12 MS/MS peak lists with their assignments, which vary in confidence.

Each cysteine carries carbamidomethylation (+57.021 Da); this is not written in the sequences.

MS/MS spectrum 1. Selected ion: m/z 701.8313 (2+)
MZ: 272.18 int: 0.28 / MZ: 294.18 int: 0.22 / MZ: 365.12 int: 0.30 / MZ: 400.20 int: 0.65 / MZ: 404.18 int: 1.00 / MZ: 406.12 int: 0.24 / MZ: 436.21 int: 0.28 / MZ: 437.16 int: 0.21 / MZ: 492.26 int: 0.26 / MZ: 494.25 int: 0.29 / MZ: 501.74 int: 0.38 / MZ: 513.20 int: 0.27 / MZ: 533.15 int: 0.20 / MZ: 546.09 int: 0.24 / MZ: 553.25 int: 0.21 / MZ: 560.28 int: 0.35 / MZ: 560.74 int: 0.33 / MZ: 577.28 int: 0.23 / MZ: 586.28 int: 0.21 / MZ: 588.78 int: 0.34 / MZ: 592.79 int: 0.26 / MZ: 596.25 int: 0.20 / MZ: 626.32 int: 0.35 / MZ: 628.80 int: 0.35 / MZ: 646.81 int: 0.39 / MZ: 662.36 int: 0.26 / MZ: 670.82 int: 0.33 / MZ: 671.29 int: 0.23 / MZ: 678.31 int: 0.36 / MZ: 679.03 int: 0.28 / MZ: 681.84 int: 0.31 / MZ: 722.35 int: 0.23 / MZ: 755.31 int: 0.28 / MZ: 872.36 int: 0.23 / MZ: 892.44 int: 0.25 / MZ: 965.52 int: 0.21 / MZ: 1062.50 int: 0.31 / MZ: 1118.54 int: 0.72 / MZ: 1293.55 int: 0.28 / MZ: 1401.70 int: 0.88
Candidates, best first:
1. LDSSTCLHAVGDK (60%)
Marked peaks: 626.32 is y(6)

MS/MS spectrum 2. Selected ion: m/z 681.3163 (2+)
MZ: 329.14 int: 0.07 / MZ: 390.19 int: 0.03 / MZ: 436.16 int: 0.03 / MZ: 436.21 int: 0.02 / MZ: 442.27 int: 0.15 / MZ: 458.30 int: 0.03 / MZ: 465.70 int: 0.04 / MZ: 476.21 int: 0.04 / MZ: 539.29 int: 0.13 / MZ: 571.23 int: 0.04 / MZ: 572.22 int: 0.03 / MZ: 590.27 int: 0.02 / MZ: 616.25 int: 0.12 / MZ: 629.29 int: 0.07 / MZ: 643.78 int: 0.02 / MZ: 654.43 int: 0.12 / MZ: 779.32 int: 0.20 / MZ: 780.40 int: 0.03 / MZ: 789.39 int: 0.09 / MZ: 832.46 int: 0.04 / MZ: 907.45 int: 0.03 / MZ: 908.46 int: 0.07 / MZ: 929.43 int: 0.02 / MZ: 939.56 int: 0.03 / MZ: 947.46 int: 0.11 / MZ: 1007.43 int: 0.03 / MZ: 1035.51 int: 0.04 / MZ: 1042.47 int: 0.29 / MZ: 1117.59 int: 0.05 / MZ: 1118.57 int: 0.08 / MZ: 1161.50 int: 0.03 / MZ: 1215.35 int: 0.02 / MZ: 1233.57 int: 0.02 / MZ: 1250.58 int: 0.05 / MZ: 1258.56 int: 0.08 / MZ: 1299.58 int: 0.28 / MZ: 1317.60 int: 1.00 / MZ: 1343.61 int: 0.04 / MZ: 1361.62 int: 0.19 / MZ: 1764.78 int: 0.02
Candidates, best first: unassigned

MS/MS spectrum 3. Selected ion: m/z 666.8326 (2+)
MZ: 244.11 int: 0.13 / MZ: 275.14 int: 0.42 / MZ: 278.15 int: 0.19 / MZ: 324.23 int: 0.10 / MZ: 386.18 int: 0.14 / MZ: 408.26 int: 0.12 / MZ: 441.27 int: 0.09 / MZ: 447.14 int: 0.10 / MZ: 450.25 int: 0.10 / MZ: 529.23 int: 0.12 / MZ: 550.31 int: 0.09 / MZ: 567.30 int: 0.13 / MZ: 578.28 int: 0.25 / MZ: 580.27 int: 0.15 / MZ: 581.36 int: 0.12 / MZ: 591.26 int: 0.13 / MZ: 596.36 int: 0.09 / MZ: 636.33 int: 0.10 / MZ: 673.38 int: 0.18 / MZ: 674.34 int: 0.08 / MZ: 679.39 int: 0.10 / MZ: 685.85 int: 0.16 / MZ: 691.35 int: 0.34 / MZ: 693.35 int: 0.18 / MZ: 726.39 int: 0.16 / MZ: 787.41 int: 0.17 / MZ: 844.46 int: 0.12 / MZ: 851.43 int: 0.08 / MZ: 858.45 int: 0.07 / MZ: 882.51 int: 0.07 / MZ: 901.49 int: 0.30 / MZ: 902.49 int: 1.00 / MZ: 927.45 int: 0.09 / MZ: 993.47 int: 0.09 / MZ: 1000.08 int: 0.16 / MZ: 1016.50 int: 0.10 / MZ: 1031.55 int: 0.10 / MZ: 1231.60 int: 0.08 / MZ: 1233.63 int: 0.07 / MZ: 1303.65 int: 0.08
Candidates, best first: no peptide assigned

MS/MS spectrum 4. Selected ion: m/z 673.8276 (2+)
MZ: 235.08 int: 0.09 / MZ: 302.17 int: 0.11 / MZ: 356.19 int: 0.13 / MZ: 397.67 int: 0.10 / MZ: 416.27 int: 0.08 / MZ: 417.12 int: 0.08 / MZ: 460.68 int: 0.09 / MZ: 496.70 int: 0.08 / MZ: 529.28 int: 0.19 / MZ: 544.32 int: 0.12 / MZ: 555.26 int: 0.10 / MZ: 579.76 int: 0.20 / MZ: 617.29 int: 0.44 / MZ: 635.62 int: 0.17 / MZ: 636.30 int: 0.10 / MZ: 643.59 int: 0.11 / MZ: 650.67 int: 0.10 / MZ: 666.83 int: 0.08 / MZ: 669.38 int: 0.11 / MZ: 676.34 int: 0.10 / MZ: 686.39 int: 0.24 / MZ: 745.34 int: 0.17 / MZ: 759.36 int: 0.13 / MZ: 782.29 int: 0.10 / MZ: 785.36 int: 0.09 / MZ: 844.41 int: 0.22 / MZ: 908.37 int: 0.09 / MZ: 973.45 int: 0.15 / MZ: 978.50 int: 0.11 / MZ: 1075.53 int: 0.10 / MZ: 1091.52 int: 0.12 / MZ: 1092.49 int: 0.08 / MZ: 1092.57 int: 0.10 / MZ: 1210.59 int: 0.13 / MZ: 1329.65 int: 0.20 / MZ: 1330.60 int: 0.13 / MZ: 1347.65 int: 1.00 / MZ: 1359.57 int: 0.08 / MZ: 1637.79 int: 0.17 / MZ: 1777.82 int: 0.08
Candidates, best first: not identified

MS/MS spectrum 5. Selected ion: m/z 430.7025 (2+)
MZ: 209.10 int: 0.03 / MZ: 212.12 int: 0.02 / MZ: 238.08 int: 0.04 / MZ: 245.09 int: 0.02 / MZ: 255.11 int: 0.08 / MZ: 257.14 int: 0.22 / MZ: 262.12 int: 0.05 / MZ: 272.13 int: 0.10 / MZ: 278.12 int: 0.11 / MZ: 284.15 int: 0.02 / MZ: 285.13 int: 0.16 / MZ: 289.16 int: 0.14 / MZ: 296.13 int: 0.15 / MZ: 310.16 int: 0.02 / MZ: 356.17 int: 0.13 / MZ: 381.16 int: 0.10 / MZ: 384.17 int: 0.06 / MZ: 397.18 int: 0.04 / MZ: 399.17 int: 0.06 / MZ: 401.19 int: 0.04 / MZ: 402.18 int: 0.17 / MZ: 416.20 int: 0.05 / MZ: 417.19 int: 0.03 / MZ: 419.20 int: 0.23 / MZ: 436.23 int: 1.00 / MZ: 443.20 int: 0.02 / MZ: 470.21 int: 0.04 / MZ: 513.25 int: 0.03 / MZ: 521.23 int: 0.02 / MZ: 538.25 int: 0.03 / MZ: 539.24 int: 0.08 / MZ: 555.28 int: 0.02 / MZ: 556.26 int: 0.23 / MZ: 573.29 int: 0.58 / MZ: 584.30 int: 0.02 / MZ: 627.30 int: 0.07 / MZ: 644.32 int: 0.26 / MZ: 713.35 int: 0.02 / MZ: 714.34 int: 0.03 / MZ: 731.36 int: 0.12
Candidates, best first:
1. (ac)-SSAHFNR (95%)
Mods: acetylation on the N-terminus
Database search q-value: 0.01
Order taken from the database: N6-R7
Marked peaks: 289.16 is y(2), 436.23 is y(3), 573.29 is y(4), 644.32 is y(5), 731.36 is y(6), 272.13 is y(2)-NH3, 419.20 is y(3)-NH3, 556.26 is y(4)-NH3, 627.30 is y(5)-NH3, 713.35 is y(6)-H2O, 209.10 is int. AH, 257.14 is int. HF-CO, 262.12 is int. FN, 278.12 is int. SAH-H2O, 285.13 is int. HF, 296.13 is int. SAH, 356.17 is int. AHF, 399.17 is int. HFN, 443.20 is int. SAHF, 470.21 is int. AHFN

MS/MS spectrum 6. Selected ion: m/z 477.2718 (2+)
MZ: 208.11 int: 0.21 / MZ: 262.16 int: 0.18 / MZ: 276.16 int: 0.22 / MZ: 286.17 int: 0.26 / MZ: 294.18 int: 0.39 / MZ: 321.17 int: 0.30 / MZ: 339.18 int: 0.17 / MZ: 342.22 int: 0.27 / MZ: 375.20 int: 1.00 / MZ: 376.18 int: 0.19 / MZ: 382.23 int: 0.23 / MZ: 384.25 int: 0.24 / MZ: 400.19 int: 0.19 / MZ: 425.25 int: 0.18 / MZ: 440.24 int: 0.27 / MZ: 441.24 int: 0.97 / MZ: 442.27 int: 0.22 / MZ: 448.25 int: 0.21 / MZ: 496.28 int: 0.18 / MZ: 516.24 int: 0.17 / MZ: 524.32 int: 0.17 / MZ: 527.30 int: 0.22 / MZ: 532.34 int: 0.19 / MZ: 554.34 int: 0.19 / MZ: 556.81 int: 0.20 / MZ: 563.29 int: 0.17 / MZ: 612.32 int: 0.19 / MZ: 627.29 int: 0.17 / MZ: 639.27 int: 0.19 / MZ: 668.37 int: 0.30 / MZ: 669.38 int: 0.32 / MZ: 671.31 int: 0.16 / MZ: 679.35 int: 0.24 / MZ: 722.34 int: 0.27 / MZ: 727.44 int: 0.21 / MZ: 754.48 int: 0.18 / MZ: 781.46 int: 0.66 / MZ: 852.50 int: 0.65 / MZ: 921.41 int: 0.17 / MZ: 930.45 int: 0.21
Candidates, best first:
1. TALNLFFK (95%)
Mods: none
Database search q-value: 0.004
Order taken from the database: F7-K8
Marked peaks: 294.18 is y(2), 441.24 is y(3), 554.34 is y(4), 668.37 is y(5), 781.46 is y(6), 852.50 is y(7), 286.17 is b(3), 496.28 is b(5)-NH3, 375.20 is int. NLF

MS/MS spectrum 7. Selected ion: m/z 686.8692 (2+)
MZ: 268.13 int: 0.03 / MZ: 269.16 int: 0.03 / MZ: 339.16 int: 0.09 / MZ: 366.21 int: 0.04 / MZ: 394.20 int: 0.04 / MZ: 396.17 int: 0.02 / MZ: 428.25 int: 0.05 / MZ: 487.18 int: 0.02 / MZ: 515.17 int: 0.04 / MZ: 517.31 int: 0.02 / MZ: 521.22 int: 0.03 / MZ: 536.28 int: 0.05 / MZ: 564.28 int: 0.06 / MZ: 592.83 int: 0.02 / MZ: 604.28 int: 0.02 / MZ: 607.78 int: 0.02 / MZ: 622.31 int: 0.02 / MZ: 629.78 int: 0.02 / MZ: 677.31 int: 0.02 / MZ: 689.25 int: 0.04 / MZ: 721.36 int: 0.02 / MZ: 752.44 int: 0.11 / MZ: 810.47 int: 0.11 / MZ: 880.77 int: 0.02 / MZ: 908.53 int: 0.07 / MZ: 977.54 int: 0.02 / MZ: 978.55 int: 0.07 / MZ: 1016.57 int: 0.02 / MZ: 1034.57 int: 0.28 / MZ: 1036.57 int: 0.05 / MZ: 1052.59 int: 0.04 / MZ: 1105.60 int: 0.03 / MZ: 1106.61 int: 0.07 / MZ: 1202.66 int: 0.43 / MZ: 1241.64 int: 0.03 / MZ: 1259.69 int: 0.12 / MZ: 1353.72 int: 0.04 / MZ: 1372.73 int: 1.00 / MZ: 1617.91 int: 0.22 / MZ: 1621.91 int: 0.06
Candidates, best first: no confident match

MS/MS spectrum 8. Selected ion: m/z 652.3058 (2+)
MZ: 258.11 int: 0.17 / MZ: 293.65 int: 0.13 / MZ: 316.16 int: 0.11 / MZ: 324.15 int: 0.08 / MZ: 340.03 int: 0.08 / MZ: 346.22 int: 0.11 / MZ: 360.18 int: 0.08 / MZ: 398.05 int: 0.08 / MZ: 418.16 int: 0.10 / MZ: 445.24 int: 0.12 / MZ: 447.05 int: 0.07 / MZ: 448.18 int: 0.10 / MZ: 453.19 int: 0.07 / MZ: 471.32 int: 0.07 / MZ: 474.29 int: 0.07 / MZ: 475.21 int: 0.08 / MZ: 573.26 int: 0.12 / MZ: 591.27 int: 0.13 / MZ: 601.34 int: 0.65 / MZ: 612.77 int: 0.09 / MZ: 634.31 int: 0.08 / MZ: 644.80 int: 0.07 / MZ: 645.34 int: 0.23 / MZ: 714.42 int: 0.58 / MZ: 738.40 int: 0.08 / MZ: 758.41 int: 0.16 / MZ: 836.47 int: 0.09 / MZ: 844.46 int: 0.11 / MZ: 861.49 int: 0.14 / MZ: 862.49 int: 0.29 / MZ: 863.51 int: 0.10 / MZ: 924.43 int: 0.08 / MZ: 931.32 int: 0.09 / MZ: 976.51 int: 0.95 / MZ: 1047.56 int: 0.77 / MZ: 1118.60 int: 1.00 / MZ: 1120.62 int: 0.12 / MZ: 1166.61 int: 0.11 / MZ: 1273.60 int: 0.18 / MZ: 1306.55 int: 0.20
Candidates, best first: unassigned

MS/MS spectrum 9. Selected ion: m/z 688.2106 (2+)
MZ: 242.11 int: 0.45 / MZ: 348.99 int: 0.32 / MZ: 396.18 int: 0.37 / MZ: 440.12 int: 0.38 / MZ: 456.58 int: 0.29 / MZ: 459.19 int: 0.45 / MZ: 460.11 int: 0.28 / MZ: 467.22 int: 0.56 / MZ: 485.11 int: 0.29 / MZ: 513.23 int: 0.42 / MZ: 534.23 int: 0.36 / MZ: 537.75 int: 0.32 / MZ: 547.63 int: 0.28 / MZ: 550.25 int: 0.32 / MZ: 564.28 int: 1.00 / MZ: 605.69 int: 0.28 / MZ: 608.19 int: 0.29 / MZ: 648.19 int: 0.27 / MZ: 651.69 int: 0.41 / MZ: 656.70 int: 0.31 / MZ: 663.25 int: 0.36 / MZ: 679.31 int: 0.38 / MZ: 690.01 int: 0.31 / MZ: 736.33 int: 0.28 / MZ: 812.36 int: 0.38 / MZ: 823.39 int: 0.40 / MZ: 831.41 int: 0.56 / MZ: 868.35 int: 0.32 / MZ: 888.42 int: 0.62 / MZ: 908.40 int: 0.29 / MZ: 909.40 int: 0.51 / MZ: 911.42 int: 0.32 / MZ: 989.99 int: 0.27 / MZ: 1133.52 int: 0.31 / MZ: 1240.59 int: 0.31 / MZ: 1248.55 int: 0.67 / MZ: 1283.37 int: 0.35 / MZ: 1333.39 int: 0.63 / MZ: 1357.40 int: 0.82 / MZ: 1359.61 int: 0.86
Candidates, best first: none found

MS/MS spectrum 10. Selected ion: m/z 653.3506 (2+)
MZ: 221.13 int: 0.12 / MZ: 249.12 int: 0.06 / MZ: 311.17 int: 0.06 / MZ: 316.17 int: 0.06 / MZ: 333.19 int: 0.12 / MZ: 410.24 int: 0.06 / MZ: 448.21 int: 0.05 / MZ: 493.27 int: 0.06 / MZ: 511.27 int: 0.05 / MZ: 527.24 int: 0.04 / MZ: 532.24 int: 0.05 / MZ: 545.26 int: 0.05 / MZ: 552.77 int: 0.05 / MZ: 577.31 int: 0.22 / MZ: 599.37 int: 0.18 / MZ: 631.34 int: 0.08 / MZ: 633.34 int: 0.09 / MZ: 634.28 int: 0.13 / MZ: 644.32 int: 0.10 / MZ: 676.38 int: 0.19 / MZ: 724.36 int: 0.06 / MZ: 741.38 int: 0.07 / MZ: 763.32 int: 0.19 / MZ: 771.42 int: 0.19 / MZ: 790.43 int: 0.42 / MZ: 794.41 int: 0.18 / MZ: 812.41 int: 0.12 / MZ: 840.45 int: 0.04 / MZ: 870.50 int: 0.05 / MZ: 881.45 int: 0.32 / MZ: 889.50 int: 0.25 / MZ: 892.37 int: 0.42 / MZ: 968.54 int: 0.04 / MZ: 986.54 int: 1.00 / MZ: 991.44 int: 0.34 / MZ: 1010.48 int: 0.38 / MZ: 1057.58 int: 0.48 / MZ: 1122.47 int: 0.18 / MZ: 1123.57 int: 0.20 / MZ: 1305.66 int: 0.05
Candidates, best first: unidentified

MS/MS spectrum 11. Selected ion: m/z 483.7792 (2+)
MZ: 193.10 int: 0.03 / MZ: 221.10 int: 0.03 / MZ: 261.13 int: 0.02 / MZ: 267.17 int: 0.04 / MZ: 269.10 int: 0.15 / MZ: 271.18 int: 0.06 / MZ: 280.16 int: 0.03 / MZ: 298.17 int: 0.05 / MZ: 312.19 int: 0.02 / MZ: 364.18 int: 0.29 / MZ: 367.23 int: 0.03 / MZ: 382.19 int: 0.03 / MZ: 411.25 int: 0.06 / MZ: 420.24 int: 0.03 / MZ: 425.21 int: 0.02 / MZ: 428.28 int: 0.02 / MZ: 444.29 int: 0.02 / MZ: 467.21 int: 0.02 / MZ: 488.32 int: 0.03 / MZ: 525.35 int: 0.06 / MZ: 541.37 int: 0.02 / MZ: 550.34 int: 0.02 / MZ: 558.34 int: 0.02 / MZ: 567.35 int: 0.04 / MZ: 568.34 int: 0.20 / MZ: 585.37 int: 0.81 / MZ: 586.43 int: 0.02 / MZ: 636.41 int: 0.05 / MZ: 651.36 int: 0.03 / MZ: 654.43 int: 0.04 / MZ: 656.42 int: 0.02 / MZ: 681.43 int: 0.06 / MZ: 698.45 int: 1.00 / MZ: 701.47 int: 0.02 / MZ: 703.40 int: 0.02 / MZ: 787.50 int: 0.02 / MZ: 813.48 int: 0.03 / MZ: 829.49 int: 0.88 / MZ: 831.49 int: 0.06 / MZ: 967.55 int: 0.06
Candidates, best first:
1. HMLPTVLR (90%)
Mods: none
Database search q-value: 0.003
Order taken from the database: T5-R8
Marked peaks: 488.32 is y(4), 585.37 is y(5), 698.45 is y(6), 829.49 is y(7), 382.19 is b(3), 271.18 is y(2)-NH3, 568.34 is y(5)-NH3, 681.43 is y(6)-NH3, 364.18 is b(3)-H2O, 280.16 is int. PTV-H2O, 298.17 is int. PTV, 312.19 is int. LPT

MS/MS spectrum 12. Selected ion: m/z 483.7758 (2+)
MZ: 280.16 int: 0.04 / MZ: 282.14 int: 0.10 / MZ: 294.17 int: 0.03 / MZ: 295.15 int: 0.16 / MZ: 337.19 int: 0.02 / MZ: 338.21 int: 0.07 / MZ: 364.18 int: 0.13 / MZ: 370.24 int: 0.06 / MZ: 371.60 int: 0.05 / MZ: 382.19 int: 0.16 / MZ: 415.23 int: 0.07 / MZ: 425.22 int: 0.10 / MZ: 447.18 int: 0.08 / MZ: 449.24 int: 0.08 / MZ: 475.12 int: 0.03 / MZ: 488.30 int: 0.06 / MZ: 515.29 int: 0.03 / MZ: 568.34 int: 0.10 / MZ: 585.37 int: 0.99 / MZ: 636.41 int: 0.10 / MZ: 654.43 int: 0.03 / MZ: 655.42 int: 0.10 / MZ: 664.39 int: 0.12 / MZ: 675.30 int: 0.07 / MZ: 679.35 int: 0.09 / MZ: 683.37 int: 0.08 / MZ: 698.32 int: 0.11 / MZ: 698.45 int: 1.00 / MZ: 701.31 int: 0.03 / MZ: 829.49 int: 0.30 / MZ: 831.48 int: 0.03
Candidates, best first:
1. HMLPTVLR (90%)
Mods: none
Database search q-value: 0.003
Order taken from the database: P4-V6, L7-R8
Marked peaks: 585.37 is y(5), 698.45 is y(6), 829.49 is y(7), 679.35 is b(6), 370.24 is y(3)-NH3, 568.34 is y(5)-NH3

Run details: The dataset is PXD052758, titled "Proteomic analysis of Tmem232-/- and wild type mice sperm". organism=Mus musculus. Digested with trypsin. The experiment used timsTOF Pro as its mass spectrometer. Fragments with a clear isotope pattern were recalculated as singly charged ions.